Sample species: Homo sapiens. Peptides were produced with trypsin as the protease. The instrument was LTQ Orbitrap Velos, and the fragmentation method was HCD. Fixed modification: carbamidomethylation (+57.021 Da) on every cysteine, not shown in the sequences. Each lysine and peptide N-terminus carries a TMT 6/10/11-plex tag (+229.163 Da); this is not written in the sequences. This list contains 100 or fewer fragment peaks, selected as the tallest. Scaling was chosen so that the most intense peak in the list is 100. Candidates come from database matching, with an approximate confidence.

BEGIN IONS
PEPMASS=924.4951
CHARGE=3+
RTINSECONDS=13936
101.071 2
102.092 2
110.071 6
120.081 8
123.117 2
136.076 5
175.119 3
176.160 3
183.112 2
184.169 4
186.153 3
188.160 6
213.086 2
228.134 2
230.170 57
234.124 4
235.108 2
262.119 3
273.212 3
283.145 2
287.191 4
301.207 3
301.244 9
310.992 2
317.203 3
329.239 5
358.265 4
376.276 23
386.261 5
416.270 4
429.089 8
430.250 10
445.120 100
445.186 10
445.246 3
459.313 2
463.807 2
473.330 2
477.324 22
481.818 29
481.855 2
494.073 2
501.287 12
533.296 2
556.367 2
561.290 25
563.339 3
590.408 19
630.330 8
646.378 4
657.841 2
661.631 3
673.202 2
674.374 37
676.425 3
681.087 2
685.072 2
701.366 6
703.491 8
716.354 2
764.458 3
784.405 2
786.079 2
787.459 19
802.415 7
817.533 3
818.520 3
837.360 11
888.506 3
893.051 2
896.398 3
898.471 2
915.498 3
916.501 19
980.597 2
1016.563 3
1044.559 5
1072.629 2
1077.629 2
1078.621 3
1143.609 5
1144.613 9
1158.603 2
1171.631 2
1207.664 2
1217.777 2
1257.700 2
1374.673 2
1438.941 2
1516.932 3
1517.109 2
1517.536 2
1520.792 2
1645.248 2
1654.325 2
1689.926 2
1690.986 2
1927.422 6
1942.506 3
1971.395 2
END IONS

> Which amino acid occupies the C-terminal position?
Residue: lysine (K).

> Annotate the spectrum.
376.276 y1 | 477.324 y2 | 590.408 y3 | 703.491 y4 | 817.533 y5 | 980.597 y6 | 301.207 b1 | 430.250 b2 | 561.290 b3 | 674.374 b4 | 787.459 b5 | 916.501 b6 | 1044.559 b7 | 1158.603 b8 | 1374.673 b10 | 358.265 y1-H2O | 459.313 y2-H2O | 287.191 y3-NH3++ | 273.212 a1 | 533.296 a3 | 646.378 a4 | 888.506 a6 | 1016.563 a7 | 101.071 imm. Q | 120.081 imm. F | 136.076 imm. Y | 230.170 intact tag

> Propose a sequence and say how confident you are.
1. AEMIIEQNTDGVNFYNILTK [99%]

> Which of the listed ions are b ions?
b1, b2, b3, b4, b5, b6, b7, b8 and b10.

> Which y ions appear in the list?
y1, y2, y3, y4, y5 and y6.